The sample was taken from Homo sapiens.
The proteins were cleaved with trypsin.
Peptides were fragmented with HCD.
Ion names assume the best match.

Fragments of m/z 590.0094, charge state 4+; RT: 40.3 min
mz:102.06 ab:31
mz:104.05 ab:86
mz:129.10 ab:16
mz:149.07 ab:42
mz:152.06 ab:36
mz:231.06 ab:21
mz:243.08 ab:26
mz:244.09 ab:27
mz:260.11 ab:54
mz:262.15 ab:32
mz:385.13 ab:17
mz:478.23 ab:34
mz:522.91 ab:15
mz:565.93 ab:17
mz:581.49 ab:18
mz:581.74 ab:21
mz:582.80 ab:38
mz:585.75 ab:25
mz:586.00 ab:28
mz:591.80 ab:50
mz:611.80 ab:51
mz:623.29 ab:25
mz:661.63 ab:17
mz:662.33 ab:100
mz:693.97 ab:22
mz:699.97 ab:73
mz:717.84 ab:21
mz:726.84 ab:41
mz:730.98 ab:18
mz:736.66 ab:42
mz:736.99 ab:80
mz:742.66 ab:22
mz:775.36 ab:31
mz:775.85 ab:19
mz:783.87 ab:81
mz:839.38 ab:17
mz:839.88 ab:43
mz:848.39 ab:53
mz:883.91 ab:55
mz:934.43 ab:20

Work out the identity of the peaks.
[(262.15, "y2 +SR"), (478.23, "y4 +SE"), (611.80, "y10++"), (662.33, "y11++ +T"), (726.84, "y12++ +E"), (783.87, "y13++ +N"), (522.91, "y13+++"), (848.39, "y14++ +E"), (565.93, "y14+++"), (883.91, "y15++ +A"), (934.43, "y16++ +T"), (623.29, "y16+++"), (661.63, "y17+++ +D"), (699.97, "y18+++ +N(+0.98)"), (742.66, "y19+++ +Q"), (260.11, "b2 +MQ"), (717.84, "y12-H2O++"), (839.38, "y14-H2O++"), (839.88, "y14-NH3++"), (243.08, "b2-NH3"), (585.75, "p-NH3++++"), (231.06, "N(+0.98)D internal"), (244.09, "QN(+0.98) internal"), (102.06, "immonium E"), (104.05, "immonium M"), (586.00, "p-NH3++++ isotope")]

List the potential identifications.
MQN(+0.98)DTAENETTEKEEKSESR [high, 90%]; else MQNDTAENETTEKEEKSESR at M+1 [very low, 10%]
Deamidation and a 13C precursor both add about 1 Da.

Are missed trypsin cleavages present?
Yes; the enzyme missed 2, after K13 and K16.

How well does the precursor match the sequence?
+4.8 ppm, based on a calculated m/z of 590.0066.

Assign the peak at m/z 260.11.
Peak m/z 260.11 -> b2: the first 2 residues (MQ), charge 1+.